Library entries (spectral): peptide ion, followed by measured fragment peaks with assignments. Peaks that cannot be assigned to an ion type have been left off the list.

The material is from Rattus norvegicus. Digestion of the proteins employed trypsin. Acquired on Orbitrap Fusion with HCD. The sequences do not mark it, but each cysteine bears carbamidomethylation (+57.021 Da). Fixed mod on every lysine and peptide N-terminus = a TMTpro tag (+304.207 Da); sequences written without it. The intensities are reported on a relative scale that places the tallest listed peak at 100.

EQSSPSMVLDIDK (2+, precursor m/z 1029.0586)
305.2143|47 whole tag
406.2624|11 a1
433.3083|10 y1-H2O
434.2568|53 b1
451.3196|100 y1
562.3148|33 b2
566.3469|32 y2
621.3512|10 a3
643.3101|9 internal PSMVLD
649.3469|14 b3
679.4294|29 y3
708.3832|14 a4
718.3680|9 b4-H2O
736.3797|42 b4
794.4570|19 y4
907.5410|14 y5
908.5442|16 y5 iso1
920.4634|12 b6
1020.5488|8 p-NH3²⁺
1051.5022|11 b7
1150.5725|13 b8
1151.5765|13 b8 iso1
1321.7349|8 y9
1322.7323|12 y9 iso1
1378.6807|9 b10
1379.6896|12 b10 iso1
Match probability: 99%

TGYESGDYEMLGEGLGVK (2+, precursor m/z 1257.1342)
305.2141|40 whole tag
357.1776|4 internal LGEG
378.2666|10 a1
406.2617|56 b1
451.3195|100 y1
463.2826|8 b2
550.3875|18 y2
598.3510|10 a3
607.4089|39 y3
626.3455|9 b3
720.4944|5 y4
755.3887|19 b4
777.5138|18 y5
842.4191|7 b5
906.5585|9 y6
963.5790|11 y7
964.5798|12 y7 iso1
1014.4670|19 b7
1177.5254|5 b8
1306.5756|7 b9
Match probability: 99%